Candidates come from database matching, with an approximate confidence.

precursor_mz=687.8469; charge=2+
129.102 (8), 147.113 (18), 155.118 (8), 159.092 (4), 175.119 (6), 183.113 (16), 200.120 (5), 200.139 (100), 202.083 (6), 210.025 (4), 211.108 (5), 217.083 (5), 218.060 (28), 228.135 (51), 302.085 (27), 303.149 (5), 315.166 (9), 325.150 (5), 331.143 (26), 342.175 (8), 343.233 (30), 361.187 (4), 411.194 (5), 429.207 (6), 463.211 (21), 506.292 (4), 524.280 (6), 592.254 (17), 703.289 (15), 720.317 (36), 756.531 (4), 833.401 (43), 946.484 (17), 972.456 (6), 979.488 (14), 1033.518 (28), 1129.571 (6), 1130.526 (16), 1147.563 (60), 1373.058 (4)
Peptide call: NLNSLIQENSDK
Assignment confidence: confident
Lower-ranked matches: none
Modifications: none
Share of listed intensity explained: 70%
Cleavages seen: 8 of 11
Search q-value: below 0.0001
Precursor neutral mass: 1373.679 Da
Order not fixed by the main ion series: N1-L2, N9-D11
Labelled peaks:
129.102	y1-18
147.113	y1
200.139	a2
202.083	int NS
211.108	b2-17
228.135	b2
315.166	int LNS
325.150	b3-17
342.175	b3
411.194	b4-18
429.207	b4
463.211	y4
524.280	b5-18
592.254	y5
703.289	y6-17
720.317	y6
833.401	y7
946.484	y8
1033.518	y9
1130.526	y10-17
1147.563	y10

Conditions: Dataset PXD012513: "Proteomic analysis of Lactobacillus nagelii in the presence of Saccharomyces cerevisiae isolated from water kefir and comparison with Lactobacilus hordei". Recorded for this sample: organism: Liquorilactobacillus hordei; strain: TMW 1.1822; material: whole culture cells; treatment: none (single culture); time: 10 hour; medium: water kefir medium. Proteolysis: trypsin. Tandem mass spectra were obtained on Q Exactive HF by means of HCD fragmentation.